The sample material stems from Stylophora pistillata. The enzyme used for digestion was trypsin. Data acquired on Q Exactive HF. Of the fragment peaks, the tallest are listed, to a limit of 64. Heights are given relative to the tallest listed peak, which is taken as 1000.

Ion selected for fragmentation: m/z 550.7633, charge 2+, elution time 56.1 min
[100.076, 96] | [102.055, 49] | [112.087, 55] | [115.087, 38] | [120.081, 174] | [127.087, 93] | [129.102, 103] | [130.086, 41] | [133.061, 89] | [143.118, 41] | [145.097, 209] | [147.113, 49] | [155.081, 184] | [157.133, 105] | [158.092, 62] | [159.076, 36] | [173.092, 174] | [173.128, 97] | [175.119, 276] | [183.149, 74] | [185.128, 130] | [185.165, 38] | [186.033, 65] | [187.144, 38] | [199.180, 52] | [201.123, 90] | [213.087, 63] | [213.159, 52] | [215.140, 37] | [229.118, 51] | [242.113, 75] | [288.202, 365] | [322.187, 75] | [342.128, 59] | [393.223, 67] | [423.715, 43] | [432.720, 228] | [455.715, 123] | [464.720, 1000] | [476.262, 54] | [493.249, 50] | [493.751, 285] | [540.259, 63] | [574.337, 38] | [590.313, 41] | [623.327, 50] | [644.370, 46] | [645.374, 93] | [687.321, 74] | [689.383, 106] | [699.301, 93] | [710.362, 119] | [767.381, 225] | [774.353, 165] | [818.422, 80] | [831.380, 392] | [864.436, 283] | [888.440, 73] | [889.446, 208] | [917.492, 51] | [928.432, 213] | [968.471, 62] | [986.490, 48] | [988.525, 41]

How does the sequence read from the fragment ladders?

With m/z 550.7633 and charge 2+, the precursor has a neutral mass of 1099.512 Da.

Take water plus a proton (19.018) as the start and read the y series from the C-terminus:
y1 175.119: +156.101 = R
y2 322.187: +147.068 = F
y3 393.223: +71.036 = A
y4 540.259: +147.036 = M(+15.99)
y5 687.321: +147.062 = F
y6 774.353: +87.032 = S
y7 831.380: +57.027 = G
y8 928.432: +97.052 = P
From the last y ion up to MH+: 172.09 = a mass that would fit A + T

Reading, N- to C-terminus: <172.09>PGSFM[+15.9949]AFR (unresolved stretches are given as masses).

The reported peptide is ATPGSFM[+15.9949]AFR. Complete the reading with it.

172.09 Da is AT, whose residues add up to 172.085.
The whole peptide comes to 1099.512 Da, against 1099.512 measured.

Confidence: near certain
Fragment annotation: 464.720: y_8 2+; 831.380: y_7; 864.436: y_8-CH4SO; 175.119: y_1; 432.720: y_8-CH4SO 2+; 767.381: y_7-CH4SO; 928.432: y_8; 145.097: a_2; 155.081: b_2-H2O; 120.081: imm. F; 173.092: b_2; 774.353: y_6; 455.715: y_8-H2O 2+; 710.362: y_6-CH4SO; 322.187: y_2; 242.113: int. PGS; 687.321: y_5; 393.223: y_3; 540.259: y_4; 158.092: y_1-NH3; 112.087: imm. R-NH3; 476.262: y_4-CH4SO; 623.327: y_5-CH4SO